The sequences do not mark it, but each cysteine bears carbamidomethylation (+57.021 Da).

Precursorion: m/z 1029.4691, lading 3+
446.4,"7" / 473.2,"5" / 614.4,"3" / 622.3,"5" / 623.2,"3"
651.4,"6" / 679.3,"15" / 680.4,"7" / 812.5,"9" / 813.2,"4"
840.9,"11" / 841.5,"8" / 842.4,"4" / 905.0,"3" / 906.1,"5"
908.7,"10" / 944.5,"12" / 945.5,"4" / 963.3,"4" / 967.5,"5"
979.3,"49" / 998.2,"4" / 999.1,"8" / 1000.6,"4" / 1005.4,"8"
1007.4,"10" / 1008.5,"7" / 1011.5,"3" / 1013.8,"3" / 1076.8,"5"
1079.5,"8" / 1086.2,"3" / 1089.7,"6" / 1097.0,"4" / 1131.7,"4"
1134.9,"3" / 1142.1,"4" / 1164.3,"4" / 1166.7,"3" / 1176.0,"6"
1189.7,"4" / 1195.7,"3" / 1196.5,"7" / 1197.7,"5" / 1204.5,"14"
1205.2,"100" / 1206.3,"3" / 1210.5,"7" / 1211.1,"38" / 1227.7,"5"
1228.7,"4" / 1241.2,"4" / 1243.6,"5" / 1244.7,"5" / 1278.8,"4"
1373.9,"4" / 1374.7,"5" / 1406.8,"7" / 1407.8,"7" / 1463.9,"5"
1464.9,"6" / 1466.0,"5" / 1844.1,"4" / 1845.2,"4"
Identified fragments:
mz,ion
944.5,y(10)
1243.6,y(13)
622.3,y(13)++
812.5,y(17)++
840.9,y(18)++
905.0,y(19)++
1204.5,y(25)++
1373.9,y(29)++
679.3,b(8)
1131.7,b(13)
1278.8,b(14)
1406.8,b(15)
1463.9,b(16)
979.3,b(21)++
1007.4,y(21)++ or b(22)++
680.4,b(8) 13C
945.5,y(10) 13C
1244.7,y(13) 13C
1407.8,b(15) 13C
Likeliest peptide: GLP[Oxidation]GPP[Oxidation]GAP[Oxidation]GPQGFQGPPGEP[Oxidation]GEP[Oxidation]GGSGP[Oxidation]MGPR, 30%

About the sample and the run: The sample under study is from Mus musculus. Sample details: strain: C57BL/6J; material: soleus muscle; treatment: hypergravity. Peptides were produced with trypsin as the protease. Instrument for these spectra: LTQ Orbitrap Elite. Low-resolution MS/MS; allow 0.5 m/z on fragment masses.